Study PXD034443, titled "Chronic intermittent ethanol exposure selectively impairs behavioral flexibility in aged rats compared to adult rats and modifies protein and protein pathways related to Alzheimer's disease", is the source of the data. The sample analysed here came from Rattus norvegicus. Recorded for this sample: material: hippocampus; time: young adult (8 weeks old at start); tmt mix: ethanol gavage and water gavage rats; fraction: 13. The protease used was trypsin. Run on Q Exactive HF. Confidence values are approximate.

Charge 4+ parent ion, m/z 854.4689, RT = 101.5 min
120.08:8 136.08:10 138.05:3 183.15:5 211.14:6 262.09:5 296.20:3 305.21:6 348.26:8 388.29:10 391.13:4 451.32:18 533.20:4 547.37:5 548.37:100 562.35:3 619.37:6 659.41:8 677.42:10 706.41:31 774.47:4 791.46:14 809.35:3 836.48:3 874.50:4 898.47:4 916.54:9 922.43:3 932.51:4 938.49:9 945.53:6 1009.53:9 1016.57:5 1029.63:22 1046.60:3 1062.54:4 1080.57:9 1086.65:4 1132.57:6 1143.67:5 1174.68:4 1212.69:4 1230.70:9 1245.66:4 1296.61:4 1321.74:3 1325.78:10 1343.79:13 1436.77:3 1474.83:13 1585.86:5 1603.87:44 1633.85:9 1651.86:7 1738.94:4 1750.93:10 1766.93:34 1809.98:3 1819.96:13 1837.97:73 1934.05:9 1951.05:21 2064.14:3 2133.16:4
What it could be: {"SGEK[+304.2071]PLLGGSLMEYAILSAIAAM[+15.9949]NEPK[+304.2071]": "near certain"}
PTMs: a TMTpro tag on K4, oxidation on M23 and a TMTpro tag on K27 | Theoretical neutral mass: 3413.8435 Da | Explained intensity: 81% | Source protein: Heterochromatin protein 1-binding protein 3 (Hp1bp3, Q6P747) | Taxon: Rattus norvegicus | Neutral mass: 3413.846 Da | Order not shown by the fragments: S1-K4, P5-L6, S18-I20
Matched peaks: {"136.08": "Y immonium", "183.15": "internal-PL-CO", "211.14": "internal-PL", "262.09": "internal-M[+15.9949]N", "305.21": "tag ion", "391.13": "internal-M[+15.9949]NE", "451.32": "y1", "548.37": "y2", "562.35": "internal-EK[+304.2071]", "619.37": "internal-GEK[+304.2071]", "659.41": "y3-H2O", "677.42": "y3", "706.41": "b4", "791.46": "y4", "874.50": "y5-CH4SO", "916.54": "b6", "938.49": "y5", "945.53": "y6-CH4SO", "1009.53": "y6", "1016.57": "y7-CH4SO", "1029.63": "b7", "1080.57": "y7", "1086.65": "b8", "1143.67": "b9", "1212.69": "b10-H2O", "1230.70": "b10", "1325.78": "b11-H2O", "1343.79": "b11", "1474.83": "b12", "1585.86": "b13-H2O", "1603.87": "b13", "1738.94": "a14", "1766.93": "b14", "1809.98": "a15", "1819.96": "b15-H2O", "1837.97": "b15", "1951.05": "b16", "2064.14": "b17", "2133.16": "b18-H2O"}